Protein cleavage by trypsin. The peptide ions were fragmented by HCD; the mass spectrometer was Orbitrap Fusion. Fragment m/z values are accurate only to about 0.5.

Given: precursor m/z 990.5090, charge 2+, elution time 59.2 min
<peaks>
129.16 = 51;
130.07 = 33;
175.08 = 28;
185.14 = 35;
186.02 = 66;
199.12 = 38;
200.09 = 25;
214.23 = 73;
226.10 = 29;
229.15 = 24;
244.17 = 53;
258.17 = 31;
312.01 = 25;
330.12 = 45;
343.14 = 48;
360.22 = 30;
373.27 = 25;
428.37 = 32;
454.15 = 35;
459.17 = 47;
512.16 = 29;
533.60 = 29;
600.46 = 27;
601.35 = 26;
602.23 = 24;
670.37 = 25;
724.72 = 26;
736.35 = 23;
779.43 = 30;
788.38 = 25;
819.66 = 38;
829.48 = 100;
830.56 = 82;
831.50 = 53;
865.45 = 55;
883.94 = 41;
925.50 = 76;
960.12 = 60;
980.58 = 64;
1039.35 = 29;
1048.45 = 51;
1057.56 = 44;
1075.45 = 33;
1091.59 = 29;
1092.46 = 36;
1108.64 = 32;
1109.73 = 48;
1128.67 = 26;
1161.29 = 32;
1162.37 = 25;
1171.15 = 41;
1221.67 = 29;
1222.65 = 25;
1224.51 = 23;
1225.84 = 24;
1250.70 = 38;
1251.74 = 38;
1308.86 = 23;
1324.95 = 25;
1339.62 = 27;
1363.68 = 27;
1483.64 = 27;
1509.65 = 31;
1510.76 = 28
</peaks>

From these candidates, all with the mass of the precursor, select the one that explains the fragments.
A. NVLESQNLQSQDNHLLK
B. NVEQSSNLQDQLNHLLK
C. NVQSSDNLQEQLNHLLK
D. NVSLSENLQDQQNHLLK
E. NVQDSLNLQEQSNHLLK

The answer is B, NVEQSSNLQDQLNHLLK.

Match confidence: secure
Peak identities: {"y3": 373.27, "y7": 865.45, "y8": 980.58, "y9": 1108.64, "y10": 1221.67, "y13": 1509.65, "y14^2+": 819.66, "y15^2+": 883.94, "b2": 214.23, "b3": 343.14, "y1-H2O": 129.16, "y9-NH3": 1091.59, "b4-NH3": 454.15, "b12-NH3": 1339.62, "a2": 186.02, "y10 isotope": 1222.65, "y13 isotope": 1510.76}